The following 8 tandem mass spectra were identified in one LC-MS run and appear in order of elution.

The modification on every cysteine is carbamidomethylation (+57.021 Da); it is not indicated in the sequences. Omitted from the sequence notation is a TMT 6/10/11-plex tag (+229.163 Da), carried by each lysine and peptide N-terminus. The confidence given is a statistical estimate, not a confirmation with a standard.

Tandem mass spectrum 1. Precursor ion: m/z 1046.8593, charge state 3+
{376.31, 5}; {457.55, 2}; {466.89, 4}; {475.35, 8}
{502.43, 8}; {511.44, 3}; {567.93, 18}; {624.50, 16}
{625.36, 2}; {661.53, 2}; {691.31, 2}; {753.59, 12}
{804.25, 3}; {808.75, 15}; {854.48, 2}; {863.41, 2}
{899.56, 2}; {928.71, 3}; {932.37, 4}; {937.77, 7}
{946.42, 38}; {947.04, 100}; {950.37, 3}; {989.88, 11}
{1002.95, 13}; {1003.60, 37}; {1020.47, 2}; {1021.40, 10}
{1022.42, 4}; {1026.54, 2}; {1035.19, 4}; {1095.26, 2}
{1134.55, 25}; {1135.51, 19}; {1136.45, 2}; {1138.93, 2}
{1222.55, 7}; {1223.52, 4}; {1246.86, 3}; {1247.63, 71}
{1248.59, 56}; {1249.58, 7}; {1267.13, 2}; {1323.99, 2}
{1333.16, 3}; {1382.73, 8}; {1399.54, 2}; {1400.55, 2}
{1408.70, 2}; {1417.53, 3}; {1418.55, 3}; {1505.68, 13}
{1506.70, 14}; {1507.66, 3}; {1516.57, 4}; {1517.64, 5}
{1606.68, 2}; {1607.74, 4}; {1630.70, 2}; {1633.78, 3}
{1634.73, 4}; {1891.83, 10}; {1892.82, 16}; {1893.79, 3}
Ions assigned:
y1	376.31
y2	475.35
y7	1020.47
y9	1222.55
y11	1408.70
y12	1505.68
y12++	753.59
y13	1606.68
y16	1891.83
y16++	946.42
y17++	1002.95
y19++	1095.26
b5	691.31
b7	863.41
b8	950.37
b9	1021.40
b10	1134.55
b10++	567.93
b11	1247.63
b11++	624.50
b15	1633.78
b8-H2O	932.37
b15-H2O++ or b15-NH3++	808.75
b9 iso1	1022.42
b10 iso1	1135.51
y9 iso1	1223.52
b11 iso1	1248.59
y12 iso1	1506.70
b15 iso1	1634.73
Rank 1: DSGSDTASAIIPSTTPSVDSDDESVVK (99%)

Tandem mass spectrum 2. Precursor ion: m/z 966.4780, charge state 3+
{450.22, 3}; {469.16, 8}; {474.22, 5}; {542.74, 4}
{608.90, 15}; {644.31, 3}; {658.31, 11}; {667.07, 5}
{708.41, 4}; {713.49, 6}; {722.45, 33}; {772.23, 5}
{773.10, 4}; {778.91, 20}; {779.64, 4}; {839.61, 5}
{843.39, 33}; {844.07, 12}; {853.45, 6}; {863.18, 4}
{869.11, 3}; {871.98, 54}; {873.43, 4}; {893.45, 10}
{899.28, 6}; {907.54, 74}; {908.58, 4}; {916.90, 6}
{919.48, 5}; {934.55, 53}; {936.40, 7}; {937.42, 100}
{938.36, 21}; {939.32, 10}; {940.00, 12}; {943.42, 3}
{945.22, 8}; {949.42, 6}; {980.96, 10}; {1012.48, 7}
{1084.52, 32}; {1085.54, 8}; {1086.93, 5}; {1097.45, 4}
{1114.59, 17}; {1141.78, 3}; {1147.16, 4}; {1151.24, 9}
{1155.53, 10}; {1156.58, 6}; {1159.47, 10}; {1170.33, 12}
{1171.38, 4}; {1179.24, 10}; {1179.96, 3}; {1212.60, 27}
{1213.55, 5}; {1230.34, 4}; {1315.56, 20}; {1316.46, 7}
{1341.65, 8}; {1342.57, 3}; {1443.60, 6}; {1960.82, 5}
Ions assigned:
y6	937.42
y6++	469.16
y7	1084.52
y7++	542.74
y8	1155.53
y9	1212.60
y10	1341.65
y15++	943.42
b5	899.28
b5++	450.22
b6	1012.48
b7	1159.47
b8++	608.90
b9	1315.56
b9++	658.31
b10	1443.60
b10++	722.45
b11++	778.91
b12++	843.39
b13++	871.98
b14++	907.54
b15	1960.82
b15++	980.96
b17++	1086.93
y4-NH3	708.41
y6-H2O	919.48
y15-H2O++	934.55
y6 iso1	938.36
y7 iso1	1085.54
y8 iso1	1156.58
y9 iso1	1213.55
b9 iso1	1316.46
y10 iso1	1342.57
Rank 1: HQCEDIFGVQLEGAFPDTM(ox)TK (99%)

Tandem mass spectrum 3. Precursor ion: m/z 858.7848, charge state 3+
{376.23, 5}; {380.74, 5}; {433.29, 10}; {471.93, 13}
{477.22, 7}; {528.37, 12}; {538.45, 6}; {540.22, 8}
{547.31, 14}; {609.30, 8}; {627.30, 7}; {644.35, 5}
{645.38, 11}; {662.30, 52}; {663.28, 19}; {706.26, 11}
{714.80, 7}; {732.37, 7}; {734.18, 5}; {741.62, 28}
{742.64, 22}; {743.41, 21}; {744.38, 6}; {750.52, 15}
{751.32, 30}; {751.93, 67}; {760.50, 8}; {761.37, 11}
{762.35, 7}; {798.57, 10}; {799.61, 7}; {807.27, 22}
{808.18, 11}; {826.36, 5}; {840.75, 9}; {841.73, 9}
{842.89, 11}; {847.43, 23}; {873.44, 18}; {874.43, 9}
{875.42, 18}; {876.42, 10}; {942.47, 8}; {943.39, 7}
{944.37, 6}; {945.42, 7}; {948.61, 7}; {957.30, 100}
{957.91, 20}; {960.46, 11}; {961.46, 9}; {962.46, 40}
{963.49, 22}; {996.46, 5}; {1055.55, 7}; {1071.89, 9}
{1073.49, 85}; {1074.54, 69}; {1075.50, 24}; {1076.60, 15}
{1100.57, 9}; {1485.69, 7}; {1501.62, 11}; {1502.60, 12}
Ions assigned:
y1	376.23
y2	433.29
y3	547.31
y4	662.30
y5	761.37
y6	875.42
y7	962.46
y8	1075.50
y8++	538.45
y13	1501.62
y13++	751.32
b2	477.22
b5	873.44
b6	960.46
b7	1073.49
b11++	714.80
b12++	750.52
b16++	957.30
b18++	1071.89
y4-H2O	644.35
y4-NH3	645.38
y7-NH3	945.42
b6-H2O	942.47
b7-H2O	1055.55
a4	732.37
y15-NH3++ or y15-H2O++	842.89
y4 iso1	663.28
y5 iso1	762.35
b5 iso1	874.43
y6 iso1	876.42
y7 iso1	963.49
b7 iso1	1074.54
y8 iso1	1076.60
y13 iso1	1502.60
Rank 1: SCPWLSLPGNSAISNVDNGK (99%)

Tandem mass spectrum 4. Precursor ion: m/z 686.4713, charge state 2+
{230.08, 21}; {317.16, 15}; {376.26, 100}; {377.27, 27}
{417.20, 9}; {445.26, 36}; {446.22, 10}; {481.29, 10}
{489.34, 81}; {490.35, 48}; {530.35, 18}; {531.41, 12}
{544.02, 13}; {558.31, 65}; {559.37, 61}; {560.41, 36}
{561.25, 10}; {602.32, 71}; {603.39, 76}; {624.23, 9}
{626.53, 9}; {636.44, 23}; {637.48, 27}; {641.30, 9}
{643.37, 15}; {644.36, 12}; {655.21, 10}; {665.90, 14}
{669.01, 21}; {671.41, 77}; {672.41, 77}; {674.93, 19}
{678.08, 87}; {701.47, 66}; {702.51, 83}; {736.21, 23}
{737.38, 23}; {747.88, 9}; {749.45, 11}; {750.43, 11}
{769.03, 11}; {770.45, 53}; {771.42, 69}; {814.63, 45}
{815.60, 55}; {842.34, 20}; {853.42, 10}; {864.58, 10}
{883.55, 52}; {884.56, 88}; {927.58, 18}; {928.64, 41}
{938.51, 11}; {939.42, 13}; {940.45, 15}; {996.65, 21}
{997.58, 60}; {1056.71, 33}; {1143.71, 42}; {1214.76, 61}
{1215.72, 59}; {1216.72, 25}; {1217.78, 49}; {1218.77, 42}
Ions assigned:
y1	376.26
y2	489.34
y3	602.32
y4	701.47
y5	814.63
y6	927.58
b1	317.16
b2	445.26
b3	558.31
b4	671.41
b5	770.45
b6	883.55
b7	996.65
a2	417.20
a3	530.35
a4	643.37
y1 iso1	377.27
b2 iso1	446.22
Rank 1: SQLIVLLK (99%)

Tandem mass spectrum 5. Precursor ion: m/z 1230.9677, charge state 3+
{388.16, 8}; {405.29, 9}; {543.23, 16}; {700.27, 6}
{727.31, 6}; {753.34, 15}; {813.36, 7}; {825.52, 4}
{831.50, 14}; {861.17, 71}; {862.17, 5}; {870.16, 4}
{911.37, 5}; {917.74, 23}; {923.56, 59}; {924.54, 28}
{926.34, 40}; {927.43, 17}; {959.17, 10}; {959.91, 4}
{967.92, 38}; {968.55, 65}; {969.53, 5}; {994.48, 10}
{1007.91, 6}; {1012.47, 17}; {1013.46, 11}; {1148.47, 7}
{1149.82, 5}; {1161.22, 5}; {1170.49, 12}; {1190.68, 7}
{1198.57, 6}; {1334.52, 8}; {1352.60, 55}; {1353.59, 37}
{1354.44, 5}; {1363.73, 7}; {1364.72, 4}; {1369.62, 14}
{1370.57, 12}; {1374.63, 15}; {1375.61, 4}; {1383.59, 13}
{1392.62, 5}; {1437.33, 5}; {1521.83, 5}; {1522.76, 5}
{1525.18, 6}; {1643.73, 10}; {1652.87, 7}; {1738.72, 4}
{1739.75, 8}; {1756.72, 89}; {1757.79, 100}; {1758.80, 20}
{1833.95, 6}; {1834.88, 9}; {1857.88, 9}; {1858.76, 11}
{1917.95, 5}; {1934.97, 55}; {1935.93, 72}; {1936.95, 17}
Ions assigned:
y4	388.16
y8	700.27
y10	926.34
y15	1352.60
y19	1756.72
y20	1857.88
b3	543.23
b5	753.34
b7	923.56
b9	1148.47
b11	1363.73
b13	1521.83
b14++	825.52
b15++	861.17
b16	1833.95
b16++	917.74
b17	1934.97
b17++	967.92
b21++	1170.49
b26++	1383.59
y15-H2O	1334.52
y19-H2O	1738.72
y19-NH3	1739.75
y22-H2O++	1012.47
b17-NH3	1917.95
b21-H2O++	1161.22
b26-H2O++ or b26-NH3++	1374.63
b32-H2O++ or b32-NH3++	1643.73
b7 iso1	924.54
y10 iso1	927.43
y15 iso1	1353.59
b11 iso1	1364.72
b13 iso1	1522.76
y19 iso1	1757.79
y20 iso1	1858.76
b17 iso1	1935.93
Rank 1: SPEPLGLPQSQSAQALTPPPIPNGSAPEGPASPGSQ (90%)

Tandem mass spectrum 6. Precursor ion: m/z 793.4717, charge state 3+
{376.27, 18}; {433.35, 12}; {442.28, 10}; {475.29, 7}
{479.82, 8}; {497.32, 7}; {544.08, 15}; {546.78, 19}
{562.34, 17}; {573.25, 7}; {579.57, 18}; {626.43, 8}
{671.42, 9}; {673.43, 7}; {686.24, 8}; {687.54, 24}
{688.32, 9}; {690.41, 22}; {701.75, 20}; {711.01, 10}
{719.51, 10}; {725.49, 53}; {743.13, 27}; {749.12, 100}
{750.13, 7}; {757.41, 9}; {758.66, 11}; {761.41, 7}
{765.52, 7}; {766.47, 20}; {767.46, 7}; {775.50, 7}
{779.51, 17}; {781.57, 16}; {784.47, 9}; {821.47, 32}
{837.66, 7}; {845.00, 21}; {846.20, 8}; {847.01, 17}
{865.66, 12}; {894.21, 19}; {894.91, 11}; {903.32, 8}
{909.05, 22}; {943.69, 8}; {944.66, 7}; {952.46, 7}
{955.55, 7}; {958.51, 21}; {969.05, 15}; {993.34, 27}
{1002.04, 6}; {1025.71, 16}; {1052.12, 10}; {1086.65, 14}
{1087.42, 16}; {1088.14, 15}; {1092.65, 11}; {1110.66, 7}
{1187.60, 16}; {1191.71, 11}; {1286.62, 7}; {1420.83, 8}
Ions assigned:
y1	376.27
y2	475.29
y3	562.34
y4	690.41
y5	821.47
y6	958.51
y6++	479.82
y7	1086.65
y8	1187.60
y9	1286.62
y11++	757.41
y15++	969.05
y16++	1025.71
b2	442.28
b5	766.47
b6	865.66
b7++	497.32
b8	1092.65
b8++	546.78
b9	1191.71
b11	1420.83
b11++	711.01
b12++	779.51
b13++	845.00
b14++	909.05
b15++	952.46
b16++	1002.04
y4-NH3	673.43
b15-H2O++	943.69
b5 iso1	767.46
Rank 1: VLPLNVQVVTQHMQSVK (99%)

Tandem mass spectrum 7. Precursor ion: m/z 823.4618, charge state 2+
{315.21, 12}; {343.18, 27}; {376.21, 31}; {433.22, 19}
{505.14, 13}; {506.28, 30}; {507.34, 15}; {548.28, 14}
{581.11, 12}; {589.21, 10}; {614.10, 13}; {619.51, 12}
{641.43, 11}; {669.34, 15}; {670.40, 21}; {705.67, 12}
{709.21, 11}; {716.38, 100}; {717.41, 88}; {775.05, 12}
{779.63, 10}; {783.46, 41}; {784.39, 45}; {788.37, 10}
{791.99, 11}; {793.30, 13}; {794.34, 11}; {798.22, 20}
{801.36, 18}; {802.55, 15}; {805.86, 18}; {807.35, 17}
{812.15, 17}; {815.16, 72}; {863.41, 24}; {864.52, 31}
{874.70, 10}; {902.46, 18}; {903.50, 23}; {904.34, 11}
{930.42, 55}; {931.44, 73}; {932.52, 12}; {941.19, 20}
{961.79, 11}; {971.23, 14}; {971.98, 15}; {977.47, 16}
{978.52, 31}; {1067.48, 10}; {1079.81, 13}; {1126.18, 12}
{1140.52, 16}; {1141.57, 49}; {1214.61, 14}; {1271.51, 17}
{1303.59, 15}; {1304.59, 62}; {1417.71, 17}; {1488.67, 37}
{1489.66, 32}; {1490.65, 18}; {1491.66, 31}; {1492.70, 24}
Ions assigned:
y1	376.21
y2	433.22
y4	716.38
y5	863.41
y6	977.47
y7	1140.52
y8	1303.59
b1	343.18
b2	506.28
b3	669.34
b4	783.46
b5	930.42
a1	315.21
a3	641.43
a5	902.46
Rank 1: LYYNFPWGK (99%)

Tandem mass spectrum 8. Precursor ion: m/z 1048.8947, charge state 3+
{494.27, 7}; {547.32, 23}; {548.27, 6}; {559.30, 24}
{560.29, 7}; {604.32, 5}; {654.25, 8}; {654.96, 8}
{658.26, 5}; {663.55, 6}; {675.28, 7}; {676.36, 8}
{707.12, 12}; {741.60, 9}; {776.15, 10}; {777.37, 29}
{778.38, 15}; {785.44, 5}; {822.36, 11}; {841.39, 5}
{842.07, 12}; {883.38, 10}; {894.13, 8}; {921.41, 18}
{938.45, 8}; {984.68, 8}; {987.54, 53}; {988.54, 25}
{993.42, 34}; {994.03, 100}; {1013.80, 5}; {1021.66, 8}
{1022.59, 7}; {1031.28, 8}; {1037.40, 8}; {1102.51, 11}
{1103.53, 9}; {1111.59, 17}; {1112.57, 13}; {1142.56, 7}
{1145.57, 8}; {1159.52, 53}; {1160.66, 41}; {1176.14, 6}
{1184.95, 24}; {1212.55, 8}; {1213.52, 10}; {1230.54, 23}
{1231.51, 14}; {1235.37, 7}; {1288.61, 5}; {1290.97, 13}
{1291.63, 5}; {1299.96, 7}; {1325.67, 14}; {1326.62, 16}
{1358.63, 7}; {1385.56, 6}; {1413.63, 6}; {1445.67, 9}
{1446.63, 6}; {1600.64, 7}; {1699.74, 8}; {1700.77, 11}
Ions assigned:
y3	547.32
y4	676.36
y5	777.37
y7	987.54
y7++	494.27
y8	1102.51
y9	1159.52
y10	1230.54
y11	1358.63
y12	1445.67
b3	559.30
b7	883.38
b9	1111.59
b11	1325.67
b15	1699.74
b16++	894.13
b18++	994.03
b22++	1184.95
b23++	1235.37
y4-H2O	658.26
y9-NH3	1142.56
y10-NH3	1213.52
b13-H2O++	741.60
b15-H2O++	841.39
b18-H2O++	984.68
y3 iso1	548.27
b3 iso1	560.29
y5 iso1	778.38
y7 iso1	988.54
y8 iso1	1103.53
b9 iso1	1112.57
y9 iso1	1160.66
y10 iso1	1231.51
y12 iso1	1446.63
Rank 1: SIEPGGIDITLSSSLSQAGDPITEGNK (99%)

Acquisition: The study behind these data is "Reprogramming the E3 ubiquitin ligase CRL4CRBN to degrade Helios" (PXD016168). Species: Homo sapiens. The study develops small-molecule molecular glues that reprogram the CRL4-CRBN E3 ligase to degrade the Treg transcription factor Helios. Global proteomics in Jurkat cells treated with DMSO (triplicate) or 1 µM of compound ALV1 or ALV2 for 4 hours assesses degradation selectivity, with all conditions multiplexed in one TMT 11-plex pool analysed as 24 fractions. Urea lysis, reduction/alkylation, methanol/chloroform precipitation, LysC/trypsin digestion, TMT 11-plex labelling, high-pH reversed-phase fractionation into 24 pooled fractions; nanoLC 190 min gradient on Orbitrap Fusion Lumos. Conditions of this sample: run type: fraction series; strain: Jurkat; material: cells; health: T-cell acute lymphoblastic leukemia cell line; time: 4 hours; tmt channels: vehicle (DMSO) x3, ALV1 1 µM, ALV2 1 µM; fraction: 6. For digestion, trypsin was used. Peptides were fragmented with CID and the spectra were recorded on Orbitrap Fusion Lumos. Fragment masses are of low resolution, good to about 0.5 m/z.